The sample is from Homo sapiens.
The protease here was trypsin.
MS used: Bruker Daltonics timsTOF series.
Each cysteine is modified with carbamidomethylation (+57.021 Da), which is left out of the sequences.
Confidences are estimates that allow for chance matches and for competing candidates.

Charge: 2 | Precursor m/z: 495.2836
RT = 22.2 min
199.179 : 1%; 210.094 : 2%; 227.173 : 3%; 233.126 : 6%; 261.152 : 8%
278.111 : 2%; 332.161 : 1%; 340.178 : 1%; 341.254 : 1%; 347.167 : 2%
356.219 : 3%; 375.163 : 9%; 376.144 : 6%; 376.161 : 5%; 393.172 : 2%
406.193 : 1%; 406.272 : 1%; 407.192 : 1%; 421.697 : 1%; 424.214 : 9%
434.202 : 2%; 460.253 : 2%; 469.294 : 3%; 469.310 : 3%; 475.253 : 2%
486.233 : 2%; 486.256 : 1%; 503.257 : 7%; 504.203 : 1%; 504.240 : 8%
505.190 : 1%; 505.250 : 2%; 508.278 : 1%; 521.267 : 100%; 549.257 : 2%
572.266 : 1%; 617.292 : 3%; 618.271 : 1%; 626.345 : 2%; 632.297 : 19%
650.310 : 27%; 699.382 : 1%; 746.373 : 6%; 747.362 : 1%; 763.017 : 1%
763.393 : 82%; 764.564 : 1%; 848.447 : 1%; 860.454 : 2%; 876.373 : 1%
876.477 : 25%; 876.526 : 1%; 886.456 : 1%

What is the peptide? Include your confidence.
LLLEPYNK
Certainty: confident, 99%

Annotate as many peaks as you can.
261.152 y2
424.214 y3
521.267 y4
650.310 y5
763.393 y6
876.477 y7
227.173 b2
469.294 b4
407.192 y3-NH3
503.257 y4-H2O
504.240 y4-NH3
632.297 y5-H2O
746.373 y6-NH3
199.179 a2
278.111 YN internal
375.163 PYN internal
504.203 EPYN internal

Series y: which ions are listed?
y2, y3, y4, y5, y6 and y7.

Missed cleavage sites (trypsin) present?
Missed cleavages: none.

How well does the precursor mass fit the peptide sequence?
The expected m/z is 495.2869, making the error -6.7 ppm.